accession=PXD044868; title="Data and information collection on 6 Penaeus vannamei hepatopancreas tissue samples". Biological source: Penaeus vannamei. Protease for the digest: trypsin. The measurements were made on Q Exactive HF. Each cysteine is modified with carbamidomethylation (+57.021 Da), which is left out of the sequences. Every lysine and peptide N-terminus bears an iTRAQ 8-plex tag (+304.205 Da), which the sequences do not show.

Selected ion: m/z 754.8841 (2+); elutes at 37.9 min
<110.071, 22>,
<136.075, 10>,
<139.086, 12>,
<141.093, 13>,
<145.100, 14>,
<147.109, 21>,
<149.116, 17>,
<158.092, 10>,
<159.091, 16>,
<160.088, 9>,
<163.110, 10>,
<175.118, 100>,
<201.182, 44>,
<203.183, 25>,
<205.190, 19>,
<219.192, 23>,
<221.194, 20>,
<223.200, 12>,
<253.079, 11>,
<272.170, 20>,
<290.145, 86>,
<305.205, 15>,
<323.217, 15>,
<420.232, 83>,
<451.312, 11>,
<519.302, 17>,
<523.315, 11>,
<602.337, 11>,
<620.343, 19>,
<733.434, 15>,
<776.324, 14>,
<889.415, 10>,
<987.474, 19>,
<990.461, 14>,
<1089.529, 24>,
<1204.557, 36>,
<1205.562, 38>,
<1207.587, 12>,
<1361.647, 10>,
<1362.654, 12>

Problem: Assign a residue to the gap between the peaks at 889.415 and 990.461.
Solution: The step is 101.046; threonine (T) has residue mass 101.048 and matches it.

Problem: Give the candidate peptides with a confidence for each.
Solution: DVTIWNADDR (confident)

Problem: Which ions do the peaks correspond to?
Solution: 158.092 [y1-17] | 159.091 [imm W] | 175.118 [y1] | 290.145 [y2] | 420.232 [b1] | 519.302 [b2] | 602.337 [b3-18] | 620.343 [b3] | 733.434 [b4] | 776.324 [y6] | 889.415 [y7] | 990.461 [y8] | 1089.529 [y9]

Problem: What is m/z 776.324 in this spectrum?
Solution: Peak at m/z 776.324, assigned y6: the last 6 residues (WNADDR), charge 1+.

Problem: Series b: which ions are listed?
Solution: b1, b2, b3 and b4.